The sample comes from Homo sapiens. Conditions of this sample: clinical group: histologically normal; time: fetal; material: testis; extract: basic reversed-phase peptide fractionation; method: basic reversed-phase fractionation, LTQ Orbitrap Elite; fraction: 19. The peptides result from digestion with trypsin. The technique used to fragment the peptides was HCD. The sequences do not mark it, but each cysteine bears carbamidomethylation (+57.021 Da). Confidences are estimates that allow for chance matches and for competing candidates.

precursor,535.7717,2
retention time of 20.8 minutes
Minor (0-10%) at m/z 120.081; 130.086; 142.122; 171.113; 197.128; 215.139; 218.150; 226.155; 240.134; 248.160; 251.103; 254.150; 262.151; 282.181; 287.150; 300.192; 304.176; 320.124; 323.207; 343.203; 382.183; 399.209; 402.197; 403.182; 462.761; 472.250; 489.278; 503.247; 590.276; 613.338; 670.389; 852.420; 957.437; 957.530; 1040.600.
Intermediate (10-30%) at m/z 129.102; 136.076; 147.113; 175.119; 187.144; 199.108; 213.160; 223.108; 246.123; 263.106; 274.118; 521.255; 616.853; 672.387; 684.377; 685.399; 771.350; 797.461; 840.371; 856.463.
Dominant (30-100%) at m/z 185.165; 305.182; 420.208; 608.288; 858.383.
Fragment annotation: y1+ 147.113, y2+ 248.160, y3+ 305.182, y4+ 420.208, y5+ 521.255, y6+ 608.288, y7+ 771.350, y8+ 858.383, b2+ 213.160, b3+ 300.192, y1-H2O+ 129.102, y1-NH3+ 130.086, y4-H2O+ 402.197, y4-NH3+ 403.182, y5-H2O+ 503.247, y6-H2O+ 590.276, y8-H2O+ 840.371, b3-H2O+ 282.181, a2+ 185.165, SY-CO internal 223.108, SY internal 251.103, imm Y 136.076
Call: LVSYSTN[Deamidated]GTK, 0.99
PTMs: deamidation on N7
Bonds covered: 8 of 9
Protein: NAD(+) hydrolase SARM1 (SARM1, Q6SZW1)
Protein positions: 377-386
Species: Homo sapiens
Residues whose order the peaks leave open: L1-V2